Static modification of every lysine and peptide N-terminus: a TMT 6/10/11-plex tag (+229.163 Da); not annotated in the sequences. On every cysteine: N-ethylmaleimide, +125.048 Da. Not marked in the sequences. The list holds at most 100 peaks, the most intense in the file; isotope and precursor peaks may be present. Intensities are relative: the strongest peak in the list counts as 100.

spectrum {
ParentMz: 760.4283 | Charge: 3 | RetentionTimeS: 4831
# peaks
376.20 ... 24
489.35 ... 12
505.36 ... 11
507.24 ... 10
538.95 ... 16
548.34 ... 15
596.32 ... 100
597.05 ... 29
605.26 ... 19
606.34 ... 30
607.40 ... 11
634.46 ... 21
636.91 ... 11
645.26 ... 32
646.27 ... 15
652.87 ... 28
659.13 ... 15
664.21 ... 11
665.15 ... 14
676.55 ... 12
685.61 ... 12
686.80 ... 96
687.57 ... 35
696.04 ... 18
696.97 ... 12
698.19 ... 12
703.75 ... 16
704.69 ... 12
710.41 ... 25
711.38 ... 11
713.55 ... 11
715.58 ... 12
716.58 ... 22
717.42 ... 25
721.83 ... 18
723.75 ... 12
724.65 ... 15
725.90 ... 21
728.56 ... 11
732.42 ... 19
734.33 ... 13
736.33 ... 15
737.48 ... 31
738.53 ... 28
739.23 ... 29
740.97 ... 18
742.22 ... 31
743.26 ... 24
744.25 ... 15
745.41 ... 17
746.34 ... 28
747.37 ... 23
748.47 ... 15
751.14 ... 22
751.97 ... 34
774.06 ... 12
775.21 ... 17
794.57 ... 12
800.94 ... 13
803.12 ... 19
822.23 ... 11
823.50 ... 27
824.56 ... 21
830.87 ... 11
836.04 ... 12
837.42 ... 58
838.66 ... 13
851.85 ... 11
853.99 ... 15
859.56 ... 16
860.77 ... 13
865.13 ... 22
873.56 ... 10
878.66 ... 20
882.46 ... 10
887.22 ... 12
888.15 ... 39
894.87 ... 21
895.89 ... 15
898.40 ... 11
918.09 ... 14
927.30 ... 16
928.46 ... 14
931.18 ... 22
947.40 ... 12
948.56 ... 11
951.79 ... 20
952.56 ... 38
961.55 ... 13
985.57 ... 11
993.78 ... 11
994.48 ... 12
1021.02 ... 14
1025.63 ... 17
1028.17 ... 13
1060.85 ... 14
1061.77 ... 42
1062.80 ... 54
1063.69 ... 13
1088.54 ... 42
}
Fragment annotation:
  376.20 y(1) +K
  505.36 y(2) +E
  634.46 y(3) +E
  1088.54 y(6) +CLI
  837.42 y(9) 2+ +KID
  606.34 b(3) +FND
  596.32 b(6) 2+ +KID
  710.41 b(7) 2+ +C
  823.50 b(9) 2+ +LI
  888.15 b(10) 2+ +E
  607.40 b(3) isotope
Best candidate: FNDKIDCLIEEK
Estimated probability: 99%
Mods: only the fixed ones
Molecular formula: C94[13C]12H170N19[15N]3O30S
Monoisotopic mass: 2278.2488 Da
Share of listed intensity explained: 19%
Residues whose order the peaks leave open: F1-D3, K4-D6

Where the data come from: The sample comes from Mus musculus. The proteins underwent trypsin digestion. The instrument in this experiment was LTQ Orbitrap Velos; ions were fragmented by CID. MS2 resolution: low (0.5 m/z tolerance).